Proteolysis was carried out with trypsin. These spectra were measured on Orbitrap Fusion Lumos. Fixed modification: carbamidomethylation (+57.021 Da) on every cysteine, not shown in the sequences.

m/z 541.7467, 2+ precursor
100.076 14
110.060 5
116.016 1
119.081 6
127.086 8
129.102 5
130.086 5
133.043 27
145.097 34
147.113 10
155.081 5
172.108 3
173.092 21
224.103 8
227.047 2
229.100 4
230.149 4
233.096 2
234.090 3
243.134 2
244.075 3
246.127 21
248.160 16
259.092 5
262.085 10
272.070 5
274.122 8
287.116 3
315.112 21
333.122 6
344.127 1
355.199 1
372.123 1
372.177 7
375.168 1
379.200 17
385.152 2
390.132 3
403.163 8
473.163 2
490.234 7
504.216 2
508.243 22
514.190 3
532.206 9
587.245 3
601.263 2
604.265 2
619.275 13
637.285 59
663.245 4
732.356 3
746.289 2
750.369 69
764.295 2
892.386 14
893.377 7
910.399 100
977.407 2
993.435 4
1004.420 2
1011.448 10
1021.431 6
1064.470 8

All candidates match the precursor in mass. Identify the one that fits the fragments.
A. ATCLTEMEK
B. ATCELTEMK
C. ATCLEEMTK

Choice C, ATCLEEMTK. Series b and y, matched ions: 7 for A, 7 for B and 10 for C.

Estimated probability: 99%
Peak assignments:
147.11,y1
248.16,y2
379.20,y3
508.24,y4
637.29,y5
750.37,y6
910.40,y7
1011.45,y8
173.09,b2
333.12,b3
129.10,y1-H2O
130.09,y1-NH3
230.15,y2-H2O
490.23,y4-H2O
619.28,y5-H2O
732.36,y6-H2O
892.39,y7-H2O
893.38,y7-NH3
993.44,y8-H2O
155.08,b2-H2O
315.11,b3-H2O
145.10,a2
233.10,internal MT
234.09,internal TC-CO
243.13,internal LE
244.08,internal TC-H2O
246.13,internal CL-CO
259.09,internal EE
262.09,internal TC
274.12,internal CL
372.12,internal EEM-H2O
372.18,internal LEE
375.17,internal TCL
385.15,internal CLE-H2O
390.13,internal EEM
403.16,internal CLE
532.21,internal CLEE
133.04,immonium C(cam)